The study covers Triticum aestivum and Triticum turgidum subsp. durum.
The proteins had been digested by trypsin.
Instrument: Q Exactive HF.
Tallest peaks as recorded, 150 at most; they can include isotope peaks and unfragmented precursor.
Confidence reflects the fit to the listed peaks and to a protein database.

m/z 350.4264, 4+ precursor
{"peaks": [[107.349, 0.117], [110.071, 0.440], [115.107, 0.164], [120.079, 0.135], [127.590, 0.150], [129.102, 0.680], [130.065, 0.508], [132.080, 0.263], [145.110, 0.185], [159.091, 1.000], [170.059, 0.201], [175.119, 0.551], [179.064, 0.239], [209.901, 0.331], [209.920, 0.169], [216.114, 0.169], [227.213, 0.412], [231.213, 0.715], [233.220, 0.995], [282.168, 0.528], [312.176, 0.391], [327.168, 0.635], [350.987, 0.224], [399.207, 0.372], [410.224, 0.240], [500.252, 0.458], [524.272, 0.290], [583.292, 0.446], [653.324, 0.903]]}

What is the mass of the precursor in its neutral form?
1397.676 Da; that is (m/z − 1.00728) times 4.

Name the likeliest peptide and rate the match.
[+144.1021]-HAGWGVM[+15.9949]TSHR (0.99)

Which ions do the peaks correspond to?
imm H: 110.071
reporter ion: 115.107
tag ion: 145.110
imm W: 159.091
y1: 175.119
b1: 282.168
y2: 312.176
b5 2+: 327.168
y3: 399.207
b3: 410.224
y4: 500.252
y5-CH4SO: 583.292
b5: 653.324

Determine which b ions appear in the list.
b1, b3 and b5.

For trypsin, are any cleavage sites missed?
None present.

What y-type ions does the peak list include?
y1, y2, y3 and y4.